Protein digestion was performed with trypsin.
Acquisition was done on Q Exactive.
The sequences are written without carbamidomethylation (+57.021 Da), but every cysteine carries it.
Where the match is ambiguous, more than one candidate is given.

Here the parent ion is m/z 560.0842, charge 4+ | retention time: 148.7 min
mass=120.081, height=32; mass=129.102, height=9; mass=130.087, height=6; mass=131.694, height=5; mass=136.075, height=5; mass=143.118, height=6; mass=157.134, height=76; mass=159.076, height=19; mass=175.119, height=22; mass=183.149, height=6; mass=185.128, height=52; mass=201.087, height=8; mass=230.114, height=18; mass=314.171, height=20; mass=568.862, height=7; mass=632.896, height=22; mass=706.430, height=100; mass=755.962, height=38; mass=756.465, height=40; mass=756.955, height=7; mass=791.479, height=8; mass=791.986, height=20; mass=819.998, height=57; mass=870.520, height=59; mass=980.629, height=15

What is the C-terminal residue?
R = arginine.

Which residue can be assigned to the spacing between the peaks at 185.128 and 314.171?
Observed difference: 129.043. Matching residue: glutamate (E). Residue mass: 129.043.

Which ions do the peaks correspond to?
175.119  y1
980.629  y9
568.862  y10 2+
632.896  y11 2+
706.430  y12 2+
755.962  y13 2+
791.479  y14 2+
819.998  y15 2+
870.520  y16 2+
185.128  b2
314.171  b3
157.134  a2
159.076  int TG
201.087  int EA
230.114  int TGA
120.081  imm F
756.465  y13 2+ isotope

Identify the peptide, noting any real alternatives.
ALEALTGAVFQRPPLISAVKR, very strong, 99%

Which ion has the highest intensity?
The m/z 706.430 peak is y12 2+, meaning the last 12 residues (FQRPPLISAVKR), charge 2+.